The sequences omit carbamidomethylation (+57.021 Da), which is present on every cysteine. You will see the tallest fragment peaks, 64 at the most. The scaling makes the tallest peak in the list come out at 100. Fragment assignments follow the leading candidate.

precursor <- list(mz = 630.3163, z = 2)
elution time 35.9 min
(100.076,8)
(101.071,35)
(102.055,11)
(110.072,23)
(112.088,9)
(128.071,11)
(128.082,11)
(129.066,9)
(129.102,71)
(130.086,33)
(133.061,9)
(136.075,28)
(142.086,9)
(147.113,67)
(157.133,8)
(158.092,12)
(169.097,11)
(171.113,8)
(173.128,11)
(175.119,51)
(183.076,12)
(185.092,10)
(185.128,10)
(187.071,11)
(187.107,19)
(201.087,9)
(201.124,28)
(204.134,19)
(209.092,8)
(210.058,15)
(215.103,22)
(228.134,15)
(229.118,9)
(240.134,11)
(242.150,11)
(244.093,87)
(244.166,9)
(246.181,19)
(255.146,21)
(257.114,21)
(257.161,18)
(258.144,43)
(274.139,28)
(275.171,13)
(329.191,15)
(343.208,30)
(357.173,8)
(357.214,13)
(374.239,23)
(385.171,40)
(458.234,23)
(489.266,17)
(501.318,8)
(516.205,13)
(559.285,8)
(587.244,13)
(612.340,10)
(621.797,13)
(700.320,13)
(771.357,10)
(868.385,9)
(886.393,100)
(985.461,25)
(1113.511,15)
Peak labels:
y1 +K	147.113
y2 +Q	275.171
y3 +V	374.239
y4 +D	489.266
b4	516.205
b5 +A	587.244
b6 +L	700.320
b7 +A	771.357
b8 +D	886.393
b9 +V	985.461
b10 +Q	1113.511
y1-H2O	129.102
y1-NH3	130.086
y2-H2O	257.161
y2-NH3	258.144
y3-NH3	357.214
b8-H2O	868.385
a1	102.055
p-NH3++	621.797
imm. Q	101.071
imm. R-NH3	112.088
Assignment: ERDDALADVQK [high, 99%]
PTMs: none
Elemental formula: C51H86N16O21
Mass error: +2.1 ppm
Intensity explained: 43%
Cleavages seen: 7 of 10
Protein: Phorbol-ester/DAG-type domain-containing protein (citk-2, Q21025)
Observed mass: 1258.618 Da
Residues the ladder does not order: E1-D4

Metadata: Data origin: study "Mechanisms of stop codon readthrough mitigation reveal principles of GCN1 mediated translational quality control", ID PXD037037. The study's record names Caenorhabditis elegans and Homo sapiens. Digestion enzyme: trypsin. Instrument and fragmentation method: Q Exactive HF, HCD.